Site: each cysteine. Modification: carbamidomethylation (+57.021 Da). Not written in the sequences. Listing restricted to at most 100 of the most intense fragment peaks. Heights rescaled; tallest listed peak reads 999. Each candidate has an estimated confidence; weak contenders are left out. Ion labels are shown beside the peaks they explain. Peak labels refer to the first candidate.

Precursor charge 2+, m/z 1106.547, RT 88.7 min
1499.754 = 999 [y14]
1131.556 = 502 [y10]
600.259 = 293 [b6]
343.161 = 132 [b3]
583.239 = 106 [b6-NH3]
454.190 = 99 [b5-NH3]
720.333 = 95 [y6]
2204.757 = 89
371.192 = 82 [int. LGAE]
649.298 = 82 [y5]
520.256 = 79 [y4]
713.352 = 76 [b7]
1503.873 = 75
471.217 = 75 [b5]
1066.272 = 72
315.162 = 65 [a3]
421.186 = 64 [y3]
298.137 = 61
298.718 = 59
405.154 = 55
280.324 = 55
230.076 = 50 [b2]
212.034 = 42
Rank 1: NDLGAEIPASLPNSLAEVCNK
Confidence in the match: 0.99
Modifications: only the fixed ones | Share of listed intensity explained: 85% | From protein: Actin cytoskeleton-regulatory complex protein END3 (END3, P39013) | Residues: 201-221 | Organism: Saccharomyces cerevisiae | Order not shown by the fragments: N1-D2, G4-A5, P8-L11, P12-L15, C19-K21

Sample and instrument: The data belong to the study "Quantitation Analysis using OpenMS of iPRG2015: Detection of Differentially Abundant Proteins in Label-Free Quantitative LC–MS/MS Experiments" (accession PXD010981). Sample: Saccharomyces cerevisiae. The sample: strain: S288c (ATCC 204508); material: tryptic digest of whole cells with spiked-in protein digests; spike-in mixture: sample 1. Peptides were produced with trypsin as the protease. Peptides were fragmented with HCD and the spectra were recorded on Q Exactive.